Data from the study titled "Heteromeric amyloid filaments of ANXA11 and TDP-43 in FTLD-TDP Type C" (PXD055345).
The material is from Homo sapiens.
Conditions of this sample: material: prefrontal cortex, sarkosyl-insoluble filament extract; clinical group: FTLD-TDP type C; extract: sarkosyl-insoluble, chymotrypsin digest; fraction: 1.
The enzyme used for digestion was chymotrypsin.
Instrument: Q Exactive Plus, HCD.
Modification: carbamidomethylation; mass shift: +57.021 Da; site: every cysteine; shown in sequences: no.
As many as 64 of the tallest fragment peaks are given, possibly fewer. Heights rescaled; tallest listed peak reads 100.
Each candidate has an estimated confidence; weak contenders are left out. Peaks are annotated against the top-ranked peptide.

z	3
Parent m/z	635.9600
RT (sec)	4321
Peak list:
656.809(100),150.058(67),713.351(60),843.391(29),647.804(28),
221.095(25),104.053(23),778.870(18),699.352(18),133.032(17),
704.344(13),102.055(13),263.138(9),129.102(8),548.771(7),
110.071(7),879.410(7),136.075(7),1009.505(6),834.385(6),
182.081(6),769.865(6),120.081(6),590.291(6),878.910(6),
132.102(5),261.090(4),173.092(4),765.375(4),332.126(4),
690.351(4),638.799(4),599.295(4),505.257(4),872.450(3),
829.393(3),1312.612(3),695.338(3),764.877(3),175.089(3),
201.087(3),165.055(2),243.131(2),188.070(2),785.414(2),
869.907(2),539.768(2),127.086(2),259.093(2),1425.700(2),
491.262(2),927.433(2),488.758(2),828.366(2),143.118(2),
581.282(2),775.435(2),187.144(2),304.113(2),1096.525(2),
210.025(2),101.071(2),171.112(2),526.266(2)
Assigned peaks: 150.058 [y1 +M] | 221.095 [y2 +A] | 259.093 [b2 +EE] | 785.414 [b7] | 872.450 [b8 +S] | 1009.505 [b9 +H] | 505.257 [b9++] | 548.771 [b10++ +S] | 599.295 [b11++ +T] | 1312.612 [b12 +D] | 656.809 [b12++] | 1425.700 [b13 +L] | 713.351 [b13++] | 778.870 [b14++ +M] | 843.391 [b15++ +E] | 878.910 [b16++ +A] | 332.126 [y3-H2O] | 539.768 [b10-H2O++] | 590.291 [b11-H2O++] | 647.804 [b12-H2O++] | 704.344 [b13-H2O++] | 769.865 [b14-H2O++] | 834.385 [b15-H2O++] | 869.907 [b16-H2O++] | 102.055 [a1] | 173.092 [internal-EA-CO] | 201.087 [internal-EA] | 243.131 [internal-EL] | 261.090 [internal-ME] | 304.113 [internal-STD] | 104.053 [immonium M] | 110.071 [immonium H] | 879.410 [b16++ 13C]
Rank 1: EELVRASSHSTDLMEAM (prob. 99%)
Modified residues: none
Error: -1.4 ppm
Bond coverage: 11 of 16
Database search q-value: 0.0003
Source protein: Isoform M1 of Pyruvate kinase PKM (PKM, P14618-2)
Protein's organism: Homo sapiens
Precursor neutral mass: 1904.858 Da
Termini: one end was not made by the enzyme
Order taken from the database: L3-S7